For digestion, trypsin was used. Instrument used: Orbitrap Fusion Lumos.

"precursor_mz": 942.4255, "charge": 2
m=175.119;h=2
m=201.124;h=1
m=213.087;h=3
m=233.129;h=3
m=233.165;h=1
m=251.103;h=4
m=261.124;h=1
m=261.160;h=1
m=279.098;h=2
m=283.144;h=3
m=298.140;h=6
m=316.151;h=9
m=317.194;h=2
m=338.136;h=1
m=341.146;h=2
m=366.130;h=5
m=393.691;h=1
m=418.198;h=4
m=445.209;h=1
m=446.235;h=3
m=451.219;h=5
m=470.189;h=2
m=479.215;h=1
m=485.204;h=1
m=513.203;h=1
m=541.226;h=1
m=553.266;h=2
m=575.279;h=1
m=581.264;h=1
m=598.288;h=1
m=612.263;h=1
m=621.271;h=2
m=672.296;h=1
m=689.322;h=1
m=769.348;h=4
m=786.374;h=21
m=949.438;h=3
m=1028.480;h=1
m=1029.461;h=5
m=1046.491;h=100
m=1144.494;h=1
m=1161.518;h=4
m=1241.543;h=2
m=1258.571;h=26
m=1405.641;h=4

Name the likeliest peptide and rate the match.
LSDYFPN(deam)PYPNEEAAR (secure)

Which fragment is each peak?
- y1+, 175.12
- b2+, 201.12
- internal PN(deam), 213.09
- internal PY-CO, 233.13
- internal DY-CO, 251.10
- internal PY, 261.12
- internal DY, 279.10
- b3-H2O+, 298.14
- b3+, 316.15
- y3+, 317.19
- internal PNE, 341.15
- internal SDY, 366.13
- y4+, 446.24
- a4+, 451.22
- internal PNEE, 470.19
- b4+, 479.22
- internal PNEEA, 541.23
- y5+, 575.28
- y10++, 581.26
- internal PNEEAA, 612.26
- y11-NH3++, 621.27
- y6-NH3+, 672.30
- y6+, 689.32
- y7-NH3+, 769.35
- y7+, 786.37
- y8+, 949.44
- y9-H2O+, 1028.48
- y9-NH3+, 1029.46
- y9+, 1046.49
- y10-NH3+, 1144.49
- y10+, 1161.52
- y11-NH3+, 1241.54
- y11+, 1258.57
- y12+, 1405.64